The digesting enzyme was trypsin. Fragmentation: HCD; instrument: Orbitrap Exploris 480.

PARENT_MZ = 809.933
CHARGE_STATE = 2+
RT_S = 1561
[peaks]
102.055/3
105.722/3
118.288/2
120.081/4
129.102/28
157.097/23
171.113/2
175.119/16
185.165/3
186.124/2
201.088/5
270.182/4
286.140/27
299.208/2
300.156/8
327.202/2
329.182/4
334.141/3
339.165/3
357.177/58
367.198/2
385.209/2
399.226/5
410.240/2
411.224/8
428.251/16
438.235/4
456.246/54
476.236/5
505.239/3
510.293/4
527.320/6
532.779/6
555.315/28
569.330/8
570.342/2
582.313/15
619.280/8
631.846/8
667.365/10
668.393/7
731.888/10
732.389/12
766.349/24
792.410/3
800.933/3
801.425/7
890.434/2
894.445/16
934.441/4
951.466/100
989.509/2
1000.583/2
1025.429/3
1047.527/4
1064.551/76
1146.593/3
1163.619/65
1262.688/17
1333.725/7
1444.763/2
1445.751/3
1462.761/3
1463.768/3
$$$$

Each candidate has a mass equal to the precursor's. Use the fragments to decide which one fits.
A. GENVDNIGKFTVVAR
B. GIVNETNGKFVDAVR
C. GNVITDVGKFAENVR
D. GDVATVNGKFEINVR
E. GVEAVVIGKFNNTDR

E, peptide GVEAVVIGKFNNTDR. Looking at matched b and y ions, we get 2 for A, 4 for B, 3 for C, 3 for D and 24 for E.

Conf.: 99%
Marked peaks:
immonium E	102.055
immonium F	120.081
a2	129.102
b2	157.097
int(AV)	171.113
y1	175.119
int(GK)	186.124
int(EA)	201.088
int(AVV)	270.182
b3	286.140
int(IGK)	299.208
int(VEA)	300.156
a4	329.182
b4-H2O	339.165
b4	357.177
int(VEAV)	399.226
a5	428.251
b5-H2O	438.235
b5	456.246
y8 2+	476.236
y4	505.239
a6	527.320
y9 2+	532.779
b6	555.315
y10 2+	582.313
y5	619.280
y11 2+	631.846
y12 2+	667.365
b7	668.393
y13 2+	731.888
y13 2+ M+1	732.389
y6	766.349
prec-H2O 2+	800.933
prec-NH3 2+	801.425
y7	894.445
y8-NH3	934.441
y8	951.466
b10	1000.583
y9-NH3	1047.527
y9	1064.551
y10-NH3	1146.593
y10	1163.619
y11	1262.688
y12	1333.725
y13-NH3	1445.751
y13	1462.761
y13 M+1	1463.768